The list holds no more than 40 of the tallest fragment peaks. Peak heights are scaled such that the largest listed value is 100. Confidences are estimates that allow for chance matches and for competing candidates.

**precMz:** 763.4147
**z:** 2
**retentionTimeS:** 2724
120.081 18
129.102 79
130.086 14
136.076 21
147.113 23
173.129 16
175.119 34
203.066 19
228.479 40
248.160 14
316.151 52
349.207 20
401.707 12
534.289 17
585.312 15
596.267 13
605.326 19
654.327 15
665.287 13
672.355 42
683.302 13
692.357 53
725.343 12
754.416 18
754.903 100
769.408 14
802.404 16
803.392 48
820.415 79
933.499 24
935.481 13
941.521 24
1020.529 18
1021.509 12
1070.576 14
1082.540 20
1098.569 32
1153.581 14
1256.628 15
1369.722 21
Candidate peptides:
  RLWEAVSGAQPVGR 0.90
Mods: none | Backbone bonds with an ion: 6 of 13 | Taxon: Homo sapiens | Neutral mass: 1524.815 Da | Residues the ladder does not order: A5-Q10, P11-G13
Identified fragments: 754.903 = prec-17^2+; 175.119 = y1; 1098.569 = b10; 941.521 = y10; 1369.722 = y13; 754.416 = prec-18^2+; 585.312 = b4; 1256.628 = y12; 1070.576 = y11
Probably mixed in: SDILKDPPSEANSIQSANATTK, 3+, precursor 763.05. Ions: 147.113 = y1; 203.066 = b2; 248.160 = y2; 316.151 = b3; 349.207 = y3; 534.289 = y5; 605.326 = y6; 672.355 = b6; 692.357 = y7; 769.408 = b7; 820.415 = y8; 933.499 = y9; 1020.529 = y10; 1082.540 = b10; 1153.581 = b11

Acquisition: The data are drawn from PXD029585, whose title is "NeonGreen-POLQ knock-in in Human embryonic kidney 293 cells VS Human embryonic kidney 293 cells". Material from Homo sapiens was analysed. Conditions of this sample: strain: HEK-293T; material: nuclear extract; extract: mNeonGreen-Trap immunoprecipitation. Protein cleavage by trypsin. The spectra come from Orbitrap Exploris 480, and fragmentation was by HCD.